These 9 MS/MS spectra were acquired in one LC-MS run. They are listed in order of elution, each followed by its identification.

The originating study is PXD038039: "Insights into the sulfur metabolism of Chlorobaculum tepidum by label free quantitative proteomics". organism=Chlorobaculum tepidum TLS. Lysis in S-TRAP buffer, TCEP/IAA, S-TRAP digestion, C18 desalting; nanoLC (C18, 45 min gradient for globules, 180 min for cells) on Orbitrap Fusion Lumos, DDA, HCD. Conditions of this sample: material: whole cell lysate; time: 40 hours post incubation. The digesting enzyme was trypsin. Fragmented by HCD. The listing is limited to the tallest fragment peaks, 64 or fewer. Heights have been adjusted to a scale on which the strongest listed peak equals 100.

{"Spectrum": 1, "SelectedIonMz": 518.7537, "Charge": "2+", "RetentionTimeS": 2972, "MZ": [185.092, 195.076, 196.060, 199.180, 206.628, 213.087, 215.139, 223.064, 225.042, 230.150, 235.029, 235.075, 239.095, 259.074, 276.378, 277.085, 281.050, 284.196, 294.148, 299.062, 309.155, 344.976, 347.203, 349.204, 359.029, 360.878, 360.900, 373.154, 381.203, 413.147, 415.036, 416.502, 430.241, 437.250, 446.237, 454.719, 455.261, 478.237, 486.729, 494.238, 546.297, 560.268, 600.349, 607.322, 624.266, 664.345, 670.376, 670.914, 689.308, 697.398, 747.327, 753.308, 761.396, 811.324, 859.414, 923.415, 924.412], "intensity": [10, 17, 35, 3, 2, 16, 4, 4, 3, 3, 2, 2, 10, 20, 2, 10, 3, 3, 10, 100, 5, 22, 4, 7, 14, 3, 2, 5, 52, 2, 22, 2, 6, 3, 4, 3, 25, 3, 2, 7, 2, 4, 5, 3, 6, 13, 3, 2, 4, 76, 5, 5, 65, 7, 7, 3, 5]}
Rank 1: LGLESQDM(ox)K [0.90]
Elemental formula: C42H73N11O17S
Monoisotopic mass: 1035.4907 Da
Backbone bonds with an ion: 4 of 8
Observed mass: 1035.493 Da
Peak assignments: y(2)-CH4SO (230.150) | b(3) (284.196) | y(2) (294.148) | y(5)-CH4SO (560.268) | y(5) (624.266) | y(6)-CH4SO (689.308) | y(6) (753.308) | y(8)-CH4SO (859.414) | y(8) (923.415)
Likely also present: EM(ox)PGLM(ox)ATR, 2+, precursor 519.24. Ions: b(2) (277.085) | y(3) (347.203) | y(4) (494.238) | y(5) (607.322) | y(6) (664.345) | y(7) (761.396)

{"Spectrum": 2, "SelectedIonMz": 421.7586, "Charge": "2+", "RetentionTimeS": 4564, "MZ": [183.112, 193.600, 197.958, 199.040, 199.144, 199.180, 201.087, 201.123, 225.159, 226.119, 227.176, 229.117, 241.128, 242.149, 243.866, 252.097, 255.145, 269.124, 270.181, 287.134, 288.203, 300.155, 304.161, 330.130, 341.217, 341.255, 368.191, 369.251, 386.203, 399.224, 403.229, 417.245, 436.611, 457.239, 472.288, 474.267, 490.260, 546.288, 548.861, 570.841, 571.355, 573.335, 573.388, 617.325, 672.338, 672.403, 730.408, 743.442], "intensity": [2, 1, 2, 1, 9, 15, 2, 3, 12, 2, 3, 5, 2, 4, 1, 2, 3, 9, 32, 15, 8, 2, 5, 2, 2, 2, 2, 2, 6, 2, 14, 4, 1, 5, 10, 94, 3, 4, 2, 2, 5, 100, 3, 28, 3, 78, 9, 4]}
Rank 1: GIVVAVER [0.99]
Elemental formula: C37H67N11O11
Monoisotopic mass: 841.5022 Da
Backbone bonds with an ion: 5 of 7
Observed mass: 841.503 Da
Peak assignments: int(VV) (199.144) | int(VE-CO) (201.123) | int(VE) (229.117) | b(3) (270.181) | y(2)-NH3 (287.134) | int(AVE) (300.155) | y(2) (304.161) | a(4) (341.255) | b(4) (369.251) | y(3)-NH3 (386.203) | int(VAVE) (399.224) | y(3) (403.229) | y(4)-NH3 (457.239) | y(4) (474.267) | y(5) (573.335) | y(6) (672.403)

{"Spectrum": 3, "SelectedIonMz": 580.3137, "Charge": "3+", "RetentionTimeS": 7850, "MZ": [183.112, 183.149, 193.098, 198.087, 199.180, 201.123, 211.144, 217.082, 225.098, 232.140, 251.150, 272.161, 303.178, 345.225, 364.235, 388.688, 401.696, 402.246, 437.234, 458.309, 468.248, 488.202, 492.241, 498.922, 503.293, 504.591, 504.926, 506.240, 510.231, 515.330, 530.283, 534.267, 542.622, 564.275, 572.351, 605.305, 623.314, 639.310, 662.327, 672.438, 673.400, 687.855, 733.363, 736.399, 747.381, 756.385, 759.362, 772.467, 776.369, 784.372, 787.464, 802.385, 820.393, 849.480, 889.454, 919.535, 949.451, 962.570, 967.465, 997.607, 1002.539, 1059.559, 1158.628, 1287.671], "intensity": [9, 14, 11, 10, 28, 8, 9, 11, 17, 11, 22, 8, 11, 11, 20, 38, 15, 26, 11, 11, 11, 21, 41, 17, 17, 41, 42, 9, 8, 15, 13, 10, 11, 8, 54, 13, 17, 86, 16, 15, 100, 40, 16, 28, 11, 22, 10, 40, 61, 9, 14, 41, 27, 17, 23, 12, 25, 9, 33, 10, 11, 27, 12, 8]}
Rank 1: HPVEAAGASFVTGIVAGR [0.99]
Elemental formula: C77H123N23O23
Monoisotopic mass: 1737.9162 Da
Backbone bonds with an ion: 12 of 17
Observed mass: 1737.919 Da
Peak assignments: y(2) (232.140) | int(TGI) (272.161) | y(3) (303.178) | b(9)-H2O++ (401.696) | y(4) (402.246) | int(PVEAA) (468.248) | y(5) (515.330) | b(5) (534.267) | y(6) (572.351) | b(6) (605.305) | b(7) (662.327) | y(7) (673.400) | b(8) (733.363) | y(8) (772.467) | b(9)-H2O (802.385) | b(9) (820.393) | y(9) (919.535) | b(10)-H2O (949.451) | b(10) (967.465)

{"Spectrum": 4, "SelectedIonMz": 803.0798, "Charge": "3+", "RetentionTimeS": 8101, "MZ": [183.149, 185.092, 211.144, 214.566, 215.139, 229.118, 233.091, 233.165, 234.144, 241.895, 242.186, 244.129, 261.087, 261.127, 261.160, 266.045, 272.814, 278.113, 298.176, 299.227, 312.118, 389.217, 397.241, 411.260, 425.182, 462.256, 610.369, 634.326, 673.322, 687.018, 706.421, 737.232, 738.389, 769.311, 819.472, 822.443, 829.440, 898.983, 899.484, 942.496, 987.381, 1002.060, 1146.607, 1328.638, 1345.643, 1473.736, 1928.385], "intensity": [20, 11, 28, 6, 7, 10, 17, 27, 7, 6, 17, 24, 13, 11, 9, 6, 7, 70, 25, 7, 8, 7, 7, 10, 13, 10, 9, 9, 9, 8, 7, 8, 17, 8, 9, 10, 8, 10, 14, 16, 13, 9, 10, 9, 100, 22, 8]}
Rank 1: YNFVSPIIKPDNMEREDVLK [0.90]
Elemental formula: C108H171N27O33S
Monoisotopic mass: 2406.2253 Da
Backbone bonds with an ion: 6 of 19
Observed mass: 2406.218 Da
Peak assignments: y(2)-H2O (242.186) | b(2)-NH3 (261.087) | b(2) (278.113) | int(SPI) (298.176) | int(VSPI) (397.241) | int(SPII) (411.260) | b(3) (425.182) | y(11)++ (673.322) | y(15)++ (898.983) | y(15)++ isotope (899.484) | y(16)++ (942.496) | y(11) (1345.643) | y(12) (1473.736)

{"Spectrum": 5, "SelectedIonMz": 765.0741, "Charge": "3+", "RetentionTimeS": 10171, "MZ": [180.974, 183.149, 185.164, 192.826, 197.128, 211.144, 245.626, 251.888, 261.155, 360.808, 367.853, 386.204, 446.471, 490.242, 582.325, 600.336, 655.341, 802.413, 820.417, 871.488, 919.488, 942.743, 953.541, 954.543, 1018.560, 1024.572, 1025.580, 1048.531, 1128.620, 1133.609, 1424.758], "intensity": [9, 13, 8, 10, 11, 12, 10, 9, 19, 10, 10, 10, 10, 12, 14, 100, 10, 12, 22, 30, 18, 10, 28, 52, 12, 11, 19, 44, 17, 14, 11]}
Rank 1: KADGTLSFVELNFGTIPLENK [0.90]
Elemental formula: C104H165N25O33
Monoisotopic mass: 2292.2002 Da
Backbone bonds with an ion: 7 of 20
Observed mass: 2292.200 Da
Peak assignments: int(IP-CO) (183.149) | int(IP) (211.144) | y(2) (261.155) | y(5)-H2O (582.325) | y(5) (600.336) | b(7)-H2O (655.341) | b(8)-H2O (802.413) | b(8) (820.417) | y(8) (871.488) | b(9) (919.488) | y(9) (1018.560) | b(10) (1048.531)

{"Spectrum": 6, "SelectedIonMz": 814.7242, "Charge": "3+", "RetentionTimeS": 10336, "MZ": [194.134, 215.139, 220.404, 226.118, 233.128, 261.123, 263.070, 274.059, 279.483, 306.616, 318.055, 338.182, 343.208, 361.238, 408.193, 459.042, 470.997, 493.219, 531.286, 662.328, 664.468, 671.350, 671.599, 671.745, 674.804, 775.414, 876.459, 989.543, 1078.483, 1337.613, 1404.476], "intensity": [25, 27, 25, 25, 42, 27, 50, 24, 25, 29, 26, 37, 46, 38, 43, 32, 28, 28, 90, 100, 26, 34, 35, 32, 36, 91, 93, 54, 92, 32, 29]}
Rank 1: ISHLGYYDELDM(ox)LTLMGGLER [0.90]
Elemental formula: C107H168N26O35S2
Monoisotopic mass: 2441.1607 Da
Backbone bonds with an ion: 8 of 20
Observed mass: 2441.151 Da
Peak assignments: int(LT) (215.139) | int(DM(ox)) (263.070) | b(3) (338.182) | y(5) (531.286) | y(6) (662.328) | b(6) (671.350) | y(7) (775.414) | y(8) (876.459) | y(9) (989.543) | b(9) (1078.483)

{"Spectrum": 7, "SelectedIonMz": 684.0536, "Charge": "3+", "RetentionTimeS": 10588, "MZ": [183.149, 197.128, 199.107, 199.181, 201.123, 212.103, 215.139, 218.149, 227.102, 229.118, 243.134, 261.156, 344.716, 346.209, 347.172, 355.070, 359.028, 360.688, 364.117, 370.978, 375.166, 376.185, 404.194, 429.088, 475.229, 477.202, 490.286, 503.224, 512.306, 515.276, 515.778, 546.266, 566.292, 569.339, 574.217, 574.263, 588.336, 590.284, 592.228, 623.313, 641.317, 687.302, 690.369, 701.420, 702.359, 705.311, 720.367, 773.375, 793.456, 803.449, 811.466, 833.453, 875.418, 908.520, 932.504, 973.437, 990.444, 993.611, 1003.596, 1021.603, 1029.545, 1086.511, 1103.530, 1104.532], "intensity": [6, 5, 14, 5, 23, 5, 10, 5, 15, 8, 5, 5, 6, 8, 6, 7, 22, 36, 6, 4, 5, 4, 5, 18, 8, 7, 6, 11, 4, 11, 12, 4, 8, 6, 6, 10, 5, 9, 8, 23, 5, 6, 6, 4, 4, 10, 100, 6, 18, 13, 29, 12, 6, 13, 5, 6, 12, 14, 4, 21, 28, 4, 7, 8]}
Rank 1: ELALRLDPLPELAETIEK [0.90]
Elemental formula: C92H156N22O30
Monoisotopic mass: 2049.1358 Da
Backbone bonds with an ion: 7 of 17
Observed mass: 2049.139 Da
Peak assignments: a(2) (215.139) | b(2) (243.134) | y(4) (490.286) | y(9)++ (515.276) | y(9)++ isotope (515.778) | int(PELAET) (641.317) | y(6) (690.369) | b(7)-H2O (793.456) | y(7) (803.449) | b(7) (811.466) | b(8) (908.520) | a(9) (993.611) | b(9)-H2O (1003.596) | b(9) (1021.603) | y(9) (1029.545)
Likely also present: DIDTM(ox)ILDGLIIPGGYGAAK, 3+, precursor 683.69. Ions: y(2) (218.149) | b(2) (229.118) | y(4) (346.209) | y(6) (566.292) | b(5) (592.228) | y(7) (623.313) | b(6) (705.311) | y(8) (720.367) | y(9) (833.453) | b(9) (990.444) | b(10) (1103.530)

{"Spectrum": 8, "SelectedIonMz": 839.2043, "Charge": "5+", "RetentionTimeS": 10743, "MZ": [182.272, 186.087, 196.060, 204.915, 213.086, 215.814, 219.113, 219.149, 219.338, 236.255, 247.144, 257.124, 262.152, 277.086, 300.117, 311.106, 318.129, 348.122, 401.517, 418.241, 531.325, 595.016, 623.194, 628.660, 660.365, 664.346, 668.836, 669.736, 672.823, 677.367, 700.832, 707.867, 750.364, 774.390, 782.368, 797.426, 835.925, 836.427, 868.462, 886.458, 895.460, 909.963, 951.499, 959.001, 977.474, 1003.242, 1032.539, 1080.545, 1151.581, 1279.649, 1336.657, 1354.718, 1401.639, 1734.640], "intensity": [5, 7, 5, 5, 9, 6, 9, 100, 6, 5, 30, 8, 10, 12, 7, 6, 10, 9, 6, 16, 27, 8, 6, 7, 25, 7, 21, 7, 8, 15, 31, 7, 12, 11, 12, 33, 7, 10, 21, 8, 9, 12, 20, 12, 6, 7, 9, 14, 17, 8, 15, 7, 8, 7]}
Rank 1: FVTTDPVSAHELHLLQQFFAAEM(ox)YGGAAEM(ox)AHELGVSR [0.90]
Elemental formula: C186H279N49O58S2
Monoisotopic mass: 4190.9830 Da
Backbone bonds with an ion: 12 of 37
Observed mass: 4190.985 Da
Peak assignments: int(GGA) (186.087) | int(DP) (213.086) | int(FA) (219.113) | a(2) (219.149) | b(2) (247.144) | int(QQ) (257.124) | y(2) (262.152) | int(EM(ox)) (277.086) | int(TTD-H2O) (300.117) | int(M(ox)Y) (311.106) | int(TTD) (318.129) | int(AEM(ox)) (348.122) | y(4) (418.241) | y(5) (531.325) | y(6) (660.365) | y(14)-CH4SO++ (668.836) | y(14)++ (700.832) | y(15)-CH4SO++ (750.364) | b(14)++ (774.390) | y(15)++ (782.368) | y(7) (797.426) | y(8) (868.462) | b(16)-NH3++ (886.458) | y(9)-CH4SO (951.499) | b(17)++ (959.001) | b(18)++ (1032.539) | y(10)-CH4SO (1080.545) | y(11)-CH4SO (1151.581) | y(14)-CH4SO (1336.657)

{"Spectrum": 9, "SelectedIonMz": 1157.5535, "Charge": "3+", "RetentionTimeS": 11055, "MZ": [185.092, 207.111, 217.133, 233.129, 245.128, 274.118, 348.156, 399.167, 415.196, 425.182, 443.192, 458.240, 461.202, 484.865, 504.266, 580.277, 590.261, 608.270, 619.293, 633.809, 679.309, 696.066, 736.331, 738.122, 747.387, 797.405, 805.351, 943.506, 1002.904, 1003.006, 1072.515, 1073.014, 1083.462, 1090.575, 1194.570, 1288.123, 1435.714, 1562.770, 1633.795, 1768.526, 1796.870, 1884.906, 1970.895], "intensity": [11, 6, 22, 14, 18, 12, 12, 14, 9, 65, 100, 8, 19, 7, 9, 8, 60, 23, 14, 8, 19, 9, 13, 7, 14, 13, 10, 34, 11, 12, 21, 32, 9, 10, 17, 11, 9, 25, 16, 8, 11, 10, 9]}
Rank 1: (pyro)-QFTTFAGSFIPFPYSYAGAETNFPVKDDEIK [0.90]
Elemental formula: C165H228N34O49
Monoisotopic mass: 3469.6394 Da
Backbone bonds with an ion: 14 of 30
Observed mass: 3469.639 Da
Peak assignments: int(PF-CO) (217.133) | int(PF) (245.128) | int(PYS) (348.156) | b(4)-H2O (443.192) | int(NFPV) (458.240) | b(4) (461.202) | y(4) (504.266) | a(5) (580.277) | b(5)-H2O (590.261) | b(5) (608.270) | y(5) (619.293) | b(6) (679.309) | b(7) (736.331) | y(6) (747.387) | b(8)-H2O (805.351) | y(8) (943.506) | y(19)++ (1072.515) | y(19)++ isotope (1073.014) | y(9) (1090.575) | y(21)++ (1194.570) | y(14) (1562.770) | y(15) (1633.795) | y(16) (1796.870)